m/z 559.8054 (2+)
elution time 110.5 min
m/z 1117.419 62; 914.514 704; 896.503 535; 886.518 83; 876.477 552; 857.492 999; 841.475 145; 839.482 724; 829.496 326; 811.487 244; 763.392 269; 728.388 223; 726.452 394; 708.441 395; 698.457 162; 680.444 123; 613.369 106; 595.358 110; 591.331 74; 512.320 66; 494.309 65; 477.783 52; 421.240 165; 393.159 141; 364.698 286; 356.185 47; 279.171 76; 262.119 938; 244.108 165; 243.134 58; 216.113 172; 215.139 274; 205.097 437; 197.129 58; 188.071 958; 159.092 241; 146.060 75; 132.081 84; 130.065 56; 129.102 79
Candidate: ELIRTIMGW
Assignment confidence: 0.99
Calculated mass: 1117.5954 Da | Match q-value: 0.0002 | Protein: Apoptosis regulator BAX (BAX, Q07812) | Organism: Homo sapiens | Stretches of unproven order: E1-L2
Annotated peaks:
  159.09 imm(W)
  205.10 y1
  215.14 a2
  243.13 b2
  244.11 y2-H2O
  262.12 y2
  393.16 y3
  494.31 b4-H2O
  512.32 b4
  595.36 b5-H2O
  613.37 b5
  698.46 a6
  708.44 b6-H2O
  726.45 b6
  763.39 y6
  829.50 a7
  839.48 b7-H2O
  857.49 b7
  876.48 y7
  886.52 a8
  896.50 b8-H2O
  914.51 b8

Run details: Sampled organism(s): Homo sapiens. Frozen tumour tissue was homogenised and lysed in CHAPS. MHC I complexes were immunoprecipitated with W6/32, eluted with acid and peptides desalted on C18 stage tips. Runs used a nanoLC Aurora 25 cm C18 column with a 106 min gradient on an Orbitrap Ascend in DDA mode. Sample details: material: primary tumor tissue (large intestine); clinical group: colorectal adenocarcinoma; extract: HLA class I peptides (W6/32 immunoprecipitation). Sample preparation did not include digestion with a protease. Acquired on Orbitrap Ascend.